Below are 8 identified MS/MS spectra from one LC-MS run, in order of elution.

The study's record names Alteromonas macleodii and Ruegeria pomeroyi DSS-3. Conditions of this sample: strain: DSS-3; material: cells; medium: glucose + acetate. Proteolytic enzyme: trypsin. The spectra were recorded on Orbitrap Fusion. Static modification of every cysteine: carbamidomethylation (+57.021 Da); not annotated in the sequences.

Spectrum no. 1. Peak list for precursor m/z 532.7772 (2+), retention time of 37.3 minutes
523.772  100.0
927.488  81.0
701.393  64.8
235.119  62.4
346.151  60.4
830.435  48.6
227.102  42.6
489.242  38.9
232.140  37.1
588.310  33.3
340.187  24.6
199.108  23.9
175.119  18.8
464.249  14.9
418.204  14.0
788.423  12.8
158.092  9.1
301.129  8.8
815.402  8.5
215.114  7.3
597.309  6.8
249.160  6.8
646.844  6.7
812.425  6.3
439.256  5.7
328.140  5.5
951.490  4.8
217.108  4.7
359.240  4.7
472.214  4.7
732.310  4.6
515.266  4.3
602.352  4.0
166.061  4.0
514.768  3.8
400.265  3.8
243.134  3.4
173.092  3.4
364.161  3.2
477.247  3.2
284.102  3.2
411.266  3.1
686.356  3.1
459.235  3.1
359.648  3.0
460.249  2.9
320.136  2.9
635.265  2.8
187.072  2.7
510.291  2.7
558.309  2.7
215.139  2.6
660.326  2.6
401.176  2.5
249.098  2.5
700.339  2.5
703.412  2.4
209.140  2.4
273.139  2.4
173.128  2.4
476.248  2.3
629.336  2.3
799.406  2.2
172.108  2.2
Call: HPELVAGEGR
Estimated confidence: 99%
Other possibilities: none in contention
Error: -1.1 ppm
Explained intensity: 85%
Cleavages seen: 8 of 9
Annotated peaks: y1 (175.119) | y2 (232.140) | y4 (418.204) | y5 (489.242) | y6 (588.310) | y7 (701.393) | y8 (830.435) | y9 (927.488) | y9 2+ (464.249) | b2 (235.119) | b3 (364.161) | b4 (477.247) | y1-NH3 (158.092) | y2-NH3 (215.114) | y4-NH3 (401.176) | y5-NH3 (472.214) | y8-H2O (812.425) | b2-H2O (217.108) | b3-H2O (346.151) | b4-H2O (459.235) | b5-H2O (558.309) | b6-H2O (629.336) | b7-H2O (686.356) | b8-H2O (815.402) | parent-H2O 2+ (523.772) | GE internal (187.072) | PE-CO internal (199.108) | EL-CO internal (215.139) | PE internal (227.102) | EL internal (243.134) | PEL internal (340.187) | PELV internal (439.256) | PELVA internal (510.291)

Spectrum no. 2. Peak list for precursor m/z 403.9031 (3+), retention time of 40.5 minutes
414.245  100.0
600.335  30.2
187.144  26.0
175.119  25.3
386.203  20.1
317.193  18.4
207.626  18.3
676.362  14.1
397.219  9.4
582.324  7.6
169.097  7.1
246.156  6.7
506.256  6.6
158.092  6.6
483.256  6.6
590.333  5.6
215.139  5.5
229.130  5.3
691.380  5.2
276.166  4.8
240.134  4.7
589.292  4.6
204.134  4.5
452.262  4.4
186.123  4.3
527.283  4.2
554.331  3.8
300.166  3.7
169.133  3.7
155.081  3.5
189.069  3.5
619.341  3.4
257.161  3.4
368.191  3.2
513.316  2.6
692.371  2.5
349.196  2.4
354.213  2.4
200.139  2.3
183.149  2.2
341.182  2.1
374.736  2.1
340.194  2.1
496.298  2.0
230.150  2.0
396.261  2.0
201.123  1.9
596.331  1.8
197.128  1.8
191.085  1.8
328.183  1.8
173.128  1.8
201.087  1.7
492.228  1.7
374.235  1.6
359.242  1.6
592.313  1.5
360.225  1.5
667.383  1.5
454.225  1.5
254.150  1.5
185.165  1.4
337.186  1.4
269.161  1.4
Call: TIKAEGPVPAAR
Estimated confidence: 99%
Other possibilities: none in contention
Error: -0.2 ppm
Explained intensity: 73%
Cleavages seen: 8 of 11
Annotated peaks: y1 (175.119) | y2 (246.156) | y3 (317.193) | y4 (414.245) | y4 2+ (207.626) | y5 (513.316) | y5 2+ (257.161) | y7 (667.383) | b2 (215.139) | b6 (600.335) | b7 2+ (349.196) | y1-NH3 (158.092) | y2-NH3 (229.130) | y3-NH3 (300.166) | y4-NH3 (397.219) | b2-H2O (197.128) | b4-H2O (396.261) | b6-H2O (582.324) | b7-H2O 2+ (340.194) | a2 (187.144) | GP internal (155.081) | PA internal (169.097) | KA internal (200.139) | AE internal (201.087) | PAA internal (240.134) | GPV internal (254.150) | KAEG internal (386.203)

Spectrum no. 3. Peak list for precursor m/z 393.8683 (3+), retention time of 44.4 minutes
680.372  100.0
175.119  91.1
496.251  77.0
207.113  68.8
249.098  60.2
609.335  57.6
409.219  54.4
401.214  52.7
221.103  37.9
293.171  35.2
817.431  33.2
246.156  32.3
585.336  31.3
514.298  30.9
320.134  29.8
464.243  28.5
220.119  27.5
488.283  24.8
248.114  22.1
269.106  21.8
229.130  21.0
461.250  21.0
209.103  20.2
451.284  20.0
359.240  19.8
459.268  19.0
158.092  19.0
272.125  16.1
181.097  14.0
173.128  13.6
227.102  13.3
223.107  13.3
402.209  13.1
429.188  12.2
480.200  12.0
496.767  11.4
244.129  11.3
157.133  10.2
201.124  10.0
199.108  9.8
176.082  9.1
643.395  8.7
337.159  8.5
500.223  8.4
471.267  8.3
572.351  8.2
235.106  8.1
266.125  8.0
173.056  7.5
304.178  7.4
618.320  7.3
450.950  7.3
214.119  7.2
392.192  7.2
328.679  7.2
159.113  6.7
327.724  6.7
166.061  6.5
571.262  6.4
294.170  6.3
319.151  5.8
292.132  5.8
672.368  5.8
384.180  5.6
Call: AYQHALSYAR
Estimated confidence: 99%
Other possibilities: none in contention
Error: -0.2 ppm
Explained intensity: 49%
Cleavages seen: 8 of 9
Annotated peaks: y1 (175.119) | y2 (246.156) | y3 (409.219) | y4 (496.251) | y5 (609.335) | y6 (680.372) | y7 (817.431) | b2 (235.106) | b4 (500.223) | b5 (571.262) | y1-NH3 (158.092) | y2-NH3 (229.130) | y3-NH3 (392.192) | y8-H2O 2+ (464.243) | a2 (207.113) | LS-CO internal (173.128) | LS internal (201.124) | HA internal (209.103) | QH internal (266.125) | QHA internal (337.159) | YQH internal (429.188)

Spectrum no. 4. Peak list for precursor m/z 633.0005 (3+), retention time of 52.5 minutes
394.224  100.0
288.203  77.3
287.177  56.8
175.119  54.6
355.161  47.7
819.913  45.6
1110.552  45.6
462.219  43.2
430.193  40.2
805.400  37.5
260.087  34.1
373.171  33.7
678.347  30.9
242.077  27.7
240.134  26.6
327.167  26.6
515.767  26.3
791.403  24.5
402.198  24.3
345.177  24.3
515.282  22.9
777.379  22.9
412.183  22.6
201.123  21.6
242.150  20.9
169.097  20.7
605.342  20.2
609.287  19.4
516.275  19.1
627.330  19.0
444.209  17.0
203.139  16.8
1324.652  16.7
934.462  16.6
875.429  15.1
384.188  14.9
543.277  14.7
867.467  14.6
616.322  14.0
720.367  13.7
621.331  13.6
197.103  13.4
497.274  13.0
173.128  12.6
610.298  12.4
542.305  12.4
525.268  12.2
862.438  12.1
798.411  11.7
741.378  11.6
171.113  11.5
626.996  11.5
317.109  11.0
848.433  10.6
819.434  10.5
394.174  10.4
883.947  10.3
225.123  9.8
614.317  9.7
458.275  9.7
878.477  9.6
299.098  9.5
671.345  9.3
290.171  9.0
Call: LQSGRPVEGADVDRELR
Estimated confidence: 90%
Other possibilities: none in contention
Error: -0.9 ppm
Explained intensity: 41%
Cleavages seen: 7 of 16
Annotated peaks: y1 (175.119) | y2 (288.203) | y4 2+ (287.177) | y6 2+ (394.224) | y9 2+ (515.767) | y12 2+ (678.347) | b2 (242.150) | b5 (542.305) | b8 (867.467) | b11 (1110.552) | b13 (1324.652) | b15 2+ (805.400) | y5-NH3 (671.345) | y15-NH3 2+ (819.913) | y16-NH3 2+ (883.947) | b2-NH3 (225.123) | parent-H2O 3+ (626.996) | parent-NH3 3+ (627.330)
Likely also present: SDKDVDFPVSR (2+), giving y4 (458.275) | y5 (605.342) | y6 (720.367) | y7 (819.434) | y8 (934.462)

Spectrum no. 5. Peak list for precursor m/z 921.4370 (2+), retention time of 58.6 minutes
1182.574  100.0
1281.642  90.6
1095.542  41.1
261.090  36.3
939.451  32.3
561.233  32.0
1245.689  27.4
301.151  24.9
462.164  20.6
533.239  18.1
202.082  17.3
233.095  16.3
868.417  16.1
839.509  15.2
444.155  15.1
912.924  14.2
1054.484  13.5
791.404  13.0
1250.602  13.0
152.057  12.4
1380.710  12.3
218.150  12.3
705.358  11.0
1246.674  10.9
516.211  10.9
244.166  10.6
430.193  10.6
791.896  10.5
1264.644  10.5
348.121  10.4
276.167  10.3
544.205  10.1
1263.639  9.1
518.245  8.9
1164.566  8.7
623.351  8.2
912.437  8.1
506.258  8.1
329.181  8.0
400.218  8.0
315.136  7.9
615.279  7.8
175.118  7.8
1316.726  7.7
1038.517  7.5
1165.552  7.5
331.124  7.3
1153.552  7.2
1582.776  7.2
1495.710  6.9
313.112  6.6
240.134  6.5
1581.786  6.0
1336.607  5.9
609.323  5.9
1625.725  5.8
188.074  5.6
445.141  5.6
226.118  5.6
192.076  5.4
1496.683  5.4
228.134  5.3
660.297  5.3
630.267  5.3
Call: NITLSYDGRNSDTETR
Estimated confidence: 90%
Other possibilities: none in contention
Error: +2.3 ppm
Explained intensity: 9%
Cleavages seen: 6 of 15
Annotated peaks: y1 (175.118) | y2 (276.167) | y4 (506.258) | y9 2+ (518.245) | b2 (228.134) | b3 (329.181) | b12 (1336.607) | b12-NH3 2+ (660.297) | parent-H2O 2+ (912.437) | parent-NH3 2+ (912.924)

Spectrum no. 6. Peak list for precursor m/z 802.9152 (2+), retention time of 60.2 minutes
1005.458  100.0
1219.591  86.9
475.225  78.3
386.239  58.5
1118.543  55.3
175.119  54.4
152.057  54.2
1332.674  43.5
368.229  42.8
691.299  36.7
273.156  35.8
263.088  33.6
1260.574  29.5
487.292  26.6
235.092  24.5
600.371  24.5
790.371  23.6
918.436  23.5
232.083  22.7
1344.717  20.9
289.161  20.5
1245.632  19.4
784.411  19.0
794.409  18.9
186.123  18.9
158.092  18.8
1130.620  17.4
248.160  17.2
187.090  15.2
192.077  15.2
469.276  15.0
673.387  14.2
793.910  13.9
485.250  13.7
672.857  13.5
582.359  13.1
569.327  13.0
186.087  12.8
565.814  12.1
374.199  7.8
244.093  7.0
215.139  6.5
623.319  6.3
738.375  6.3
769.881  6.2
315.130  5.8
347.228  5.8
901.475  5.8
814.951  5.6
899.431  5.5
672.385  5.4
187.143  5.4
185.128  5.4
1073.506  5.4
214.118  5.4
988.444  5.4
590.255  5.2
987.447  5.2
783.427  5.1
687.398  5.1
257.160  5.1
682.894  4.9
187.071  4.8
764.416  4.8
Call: SGKLTLSQVTDGEGGR
Estimated confidence: 99%
Other possibilities: none in contention
Error: -0.4 ppm
Explained intensity: 65%
Cleavages seen: 11 of 15
Annotated peaks: y1 (175.119) | y3 (289.161) | y5 (475.225) | y6 (590.255) | y7 (691.299) | y8 (790.371) | y9 (918.436) | y10 (1005.458) | y11 (1118.543) | y12 (1219.591) | y13 (1332.674) | b3 (273.156) | b4 (386.239) | b5 (487.292) | b6 (600.371) | b7 (687.398) | y1-NH3 (158.092) | y10-H2O (987.447) | b4-H2O (368.229) | b5-H2O (469.276) | b6-H2O (582.359) | parent-H2O 2+ (793.910) | parent-NH3 2+ (794.409) | GK internal (186.123) | GE internal (187.071) | LT-CO internal (187.143) | LT internal (215.139) | GEG internal (244.093) | y10-H2O M+1 (988.444)

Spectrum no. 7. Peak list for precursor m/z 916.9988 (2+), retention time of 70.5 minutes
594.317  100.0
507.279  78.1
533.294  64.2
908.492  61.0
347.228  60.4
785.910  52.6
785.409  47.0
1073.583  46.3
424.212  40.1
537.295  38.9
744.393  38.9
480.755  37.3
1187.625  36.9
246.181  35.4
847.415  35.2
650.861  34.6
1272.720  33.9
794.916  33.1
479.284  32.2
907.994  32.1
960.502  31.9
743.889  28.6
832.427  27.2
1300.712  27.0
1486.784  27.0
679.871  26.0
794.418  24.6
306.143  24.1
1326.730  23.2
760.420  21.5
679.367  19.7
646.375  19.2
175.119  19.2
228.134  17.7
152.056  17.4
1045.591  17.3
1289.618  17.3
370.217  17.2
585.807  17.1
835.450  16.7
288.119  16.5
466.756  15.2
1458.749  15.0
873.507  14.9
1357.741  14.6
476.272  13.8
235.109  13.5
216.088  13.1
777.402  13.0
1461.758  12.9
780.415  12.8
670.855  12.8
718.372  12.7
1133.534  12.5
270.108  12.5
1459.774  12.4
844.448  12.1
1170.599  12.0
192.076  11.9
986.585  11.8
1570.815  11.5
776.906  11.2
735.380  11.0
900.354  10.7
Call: RVNHPNEILNIGETVK
Estimated confidence: 99%
Other possibilities: none in contention
Error: -4.0 ppm
Explained intensity: 81%
Cleavages seen: 11 of 15
Annotated peaks: y2 (246.181) | y3 (347.228) | y4 (476.272) | y5 (533.294) | y6 (646.375) | y7 (760.420) | y8 (873.507) | y9 (986.585) | y12 (1326.730) | b3 (370.217) | b4 (507.279) | b6 (718.372) | b7 (847.415) | b8 (960.502) | b8 2+ (480.755) | b9 (1073.583) | b9 2+ (537.295) | b10 (1187.625) | b10 2+ (594.317) | b11 (1300.712) | b11 2+ (650.861) | b12 (1357.741) | b12 2+ (679.367) | b13 (1486.784) | b13 2+ (743.889) | b14 2+ (794.418) | y14-H2O 2+ (780.415) | b10-NH3 (1170.599) | b10-NH3 2+ (585.807) | b12-NH3 2+ (670.855) | b13-NH3 2+ (735.380) | b14-NH3 (1570.815) | b14-H2O 2+ (785.409) | b14-NH3 2+ (785.910) | a4 (479.284) | a9 (1045.591) | a11 (1272.720) | parent-H2O 2+ (907.994) | parent-NH3 2+ (908.492) | LN internal (228.134) | GET-H2O internal (270.108) | GET internal (288.119) | b12 2+ M+1 (679.871) | b13 2+ M+1 (744.393) | b14 2+ M+1 (794.916)

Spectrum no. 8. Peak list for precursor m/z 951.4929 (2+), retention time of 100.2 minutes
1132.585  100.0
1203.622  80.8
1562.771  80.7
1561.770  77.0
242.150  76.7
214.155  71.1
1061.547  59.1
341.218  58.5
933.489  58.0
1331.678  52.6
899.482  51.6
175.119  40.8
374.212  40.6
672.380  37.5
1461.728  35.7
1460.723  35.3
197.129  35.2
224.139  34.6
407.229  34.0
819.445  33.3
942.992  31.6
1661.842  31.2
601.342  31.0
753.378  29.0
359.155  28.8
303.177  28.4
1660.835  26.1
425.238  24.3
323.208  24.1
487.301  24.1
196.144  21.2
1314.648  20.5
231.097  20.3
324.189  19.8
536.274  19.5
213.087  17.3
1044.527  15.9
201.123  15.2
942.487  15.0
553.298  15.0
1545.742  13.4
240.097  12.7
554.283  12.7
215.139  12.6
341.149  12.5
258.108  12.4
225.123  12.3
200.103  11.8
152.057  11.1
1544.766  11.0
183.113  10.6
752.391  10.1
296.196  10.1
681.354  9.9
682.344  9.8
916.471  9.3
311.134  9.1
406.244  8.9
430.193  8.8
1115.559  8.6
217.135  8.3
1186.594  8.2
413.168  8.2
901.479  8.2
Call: QLVTEQAAQNFANLAQR
Estimated confidence: 99%
Other possibilities: none in contention
Error: -2.2 ppm
Explained intensity: 85%
Cleavages seen: 15 of 16
Annotated peaks: y1 (175.119) | y2 (303.177) | y3 (374.212) | y4 (487.301) | y5 (601.342) | y6 (672.380) | y7 (819.445) | y8 (933.489) | y9 (1061.547) | y10 (1132.585) | y11 (1203.622) | y12 (1331.678) | y13 (1460.723) | y14 (1561.770) | y15 (1660.835) | b2 (242.150) | b3 (341.218) | y8-NH3 (916.471) | y9-NH3 (1044.527) | y10-NH3 (1115.559) | y11-NH3 (1186.594) | y12-NH3 (1314.648) | b2-H2O (224.139) | b2-NH3 (225.123) | b3-H2O (323.208) | b3-NH3 (324.189) | b4-NH3 (425.238) | b5-H2O (553.298) | b5-NH3 (554.283) | b6-H2O (681.354) | b6-NH3 (682.344) | b7-H2O (752.391) | b7-NH3 (753.378) | a2 (214.155) | parent-H2O 2+ (942.487) | VT-H2O internal (183.113) | QA internal (200.103) | VT internal (201.123) | TE-H2O internal (213.087) | TE internal (231.097) | EQ-H2O internal (240.097) | EQ internal (258.108) | TEQ internal (359.155) | TEQA internal (430.193) | parent-H2O 2+ M+1 (942.992) | y13 M+1 (1461.728) | y14 M+1 (1562.771) | y15 M+1 (1661.842)